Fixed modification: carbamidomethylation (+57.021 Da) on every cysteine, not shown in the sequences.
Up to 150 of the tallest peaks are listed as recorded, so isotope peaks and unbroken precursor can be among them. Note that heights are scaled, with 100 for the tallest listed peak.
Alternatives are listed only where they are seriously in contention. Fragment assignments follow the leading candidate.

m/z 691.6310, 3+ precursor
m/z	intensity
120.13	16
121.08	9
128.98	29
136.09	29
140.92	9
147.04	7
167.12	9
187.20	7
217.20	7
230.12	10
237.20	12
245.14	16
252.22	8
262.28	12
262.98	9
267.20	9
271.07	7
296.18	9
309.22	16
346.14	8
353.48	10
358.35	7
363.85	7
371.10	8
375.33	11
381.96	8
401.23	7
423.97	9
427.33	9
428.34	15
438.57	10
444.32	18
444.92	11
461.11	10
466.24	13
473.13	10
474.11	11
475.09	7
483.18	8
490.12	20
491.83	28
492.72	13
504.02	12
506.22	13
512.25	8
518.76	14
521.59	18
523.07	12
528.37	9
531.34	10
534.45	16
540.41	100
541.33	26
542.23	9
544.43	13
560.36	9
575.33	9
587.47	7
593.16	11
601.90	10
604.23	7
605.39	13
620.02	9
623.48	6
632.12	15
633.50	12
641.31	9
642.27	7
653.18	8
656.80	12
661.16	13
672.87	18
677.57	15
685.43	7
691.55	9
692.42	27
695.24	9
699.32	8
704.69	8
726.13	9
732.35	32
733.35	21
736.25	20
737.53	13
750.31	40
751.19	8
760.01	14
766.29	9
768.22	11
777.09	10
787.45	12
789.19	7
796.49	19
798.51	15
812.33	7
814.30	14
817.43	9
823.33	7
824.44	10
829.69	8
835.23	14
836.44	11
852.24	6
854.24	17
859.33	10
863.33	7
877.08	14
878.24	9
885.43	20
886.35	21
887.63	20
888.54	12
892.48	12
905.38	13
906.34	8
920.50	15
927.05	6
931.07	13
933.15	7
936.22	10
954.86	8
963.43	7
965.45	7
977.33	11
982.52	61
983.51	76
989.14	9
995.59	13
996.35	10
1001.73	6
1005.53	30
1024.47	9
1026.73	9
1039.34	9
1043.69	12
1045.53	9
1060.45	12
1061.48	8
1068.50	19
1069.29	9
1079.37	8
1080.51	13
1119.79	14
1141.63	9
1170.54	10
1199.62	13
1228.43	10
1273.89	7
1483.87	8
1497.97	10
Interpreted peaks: 540.41 y10++, 982.52 y9, 750.31 b6, 732.35 b6-H2O, 491.83 y9++, 885.43 y8, 120.13 imm F, 814.30 y7, 751.19 b6 13C, 954.86 b17-H2O++, 1079.37 y10, 965.45 y9-NH3, 147.04 y1
Potential peptides:
- MCTEDLPFPPAASCDSFK: probable
Elemental formula: C89H133N21O30S3
Error: +1.1 ppm
Backbone bonds with an ion: 6 of 17
Protein match: Phosphatidylserine decarboxylase proenzyme, mitochondrial (PISD, Q9UG56)
Location: 223-240
Protein's organism: Homo sapiens
Precursor neutral mass: 2071.871 Da

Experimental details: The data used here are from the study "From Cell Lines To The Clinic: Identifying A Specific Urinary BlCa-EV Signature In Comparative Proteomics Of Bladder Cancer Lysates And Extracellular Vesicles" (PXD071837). The specimen is from Homo sapiens. The peptides come from proteins digested with trypsin. Recorded with HCD fragmentation (instrument: Orbitrap Eclipse). Fragment tolerance: 0.5 m/z.